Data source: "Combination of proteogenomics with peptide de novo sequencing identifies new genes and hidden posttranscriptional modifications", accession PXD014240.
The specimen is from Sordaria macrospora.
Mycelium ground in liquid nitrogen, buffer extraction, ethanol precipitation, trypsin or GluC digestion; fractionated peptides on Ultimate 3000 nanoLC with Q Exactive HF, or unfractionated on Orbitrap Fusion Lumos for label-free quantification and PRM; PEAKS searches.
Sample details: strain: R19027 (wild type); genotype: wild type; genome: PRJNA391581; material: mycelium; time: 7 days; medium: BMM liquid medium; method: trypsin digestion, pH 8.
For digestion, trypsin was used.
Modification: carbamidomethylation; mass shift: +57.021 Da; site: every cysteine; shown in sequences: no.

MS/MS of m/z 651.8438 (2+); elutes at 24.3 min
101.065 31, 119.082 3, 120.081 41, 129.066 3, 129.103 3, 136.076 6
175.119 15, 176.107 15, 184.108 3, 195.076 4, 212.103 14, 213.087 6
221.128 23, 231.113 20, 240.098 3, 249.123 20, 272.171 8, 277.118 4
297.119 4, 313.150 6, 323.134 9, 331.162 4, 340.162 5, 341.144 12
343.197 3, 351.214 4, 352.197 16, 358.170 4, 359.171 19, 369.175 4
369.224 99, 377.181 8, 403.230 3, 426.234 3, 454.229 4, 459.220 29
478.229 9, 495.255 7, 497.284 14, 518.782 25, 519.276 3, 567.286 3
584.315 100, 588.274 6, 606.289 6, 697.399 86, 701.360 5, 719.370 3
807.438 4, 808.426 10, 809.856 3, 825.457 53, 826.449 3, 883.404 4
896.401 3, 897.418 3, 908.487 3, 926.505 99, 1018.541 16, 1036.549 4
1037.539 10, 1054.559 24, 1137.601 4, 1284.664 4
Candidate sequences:
* FTQTQISQPPR, high, 99%
PTMs: none; Calculated mass: 1301.6728 Da; Error: +0.2 ppm; Matched intensity: 82%; Bonds covered: 9 of 10; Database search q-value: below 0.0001; Species: Sordaria macrospora; Precursor neutral mass: 1301.673 Da; Order not fixed by the main ion series: F1-T2
Ions assigned: imm. F at 120.081 | y1 at 175.119 | a2 at 221.128 | b2-H2O at 231.113 | b2 at 249.123 | y2 at 272.171 | internal-SQP at 313.150 | internal-TQT at 331.162 | internal-QTQ-H2O at 340.162 | internal-TQI at 343.197 | y3-H2O at 351.214 | y3-NH3 at 352.197 | internal-QTQ at 358.170 | b3-H2O at 359.171 | y3 at 369.224 | b3 at 377.181 | internal-ISQP at 426.234 | internal-TQTQ at 459.220 | b4 at 478.229 | y4 at 497.284 | y9-H2O++ at 518.782 | y9-NH3++ at 519.276 | y5-NH3 at 567.286 | y5 at 584.315 | b5-H2O at 588.274 | b5 at 606.289 | y6 at 697.399 | b6-H2O at 701.360 | b6 at 719.370 | y7-NH3 at 808.426 | y7 at 825.457 | y8-H2O at 908.487 | y8 at 926.505 | y9-H2O at 1036.549 | y9-NH3 at 1037.539 | y9 at 1054.559 | y10-H2O at 1137.601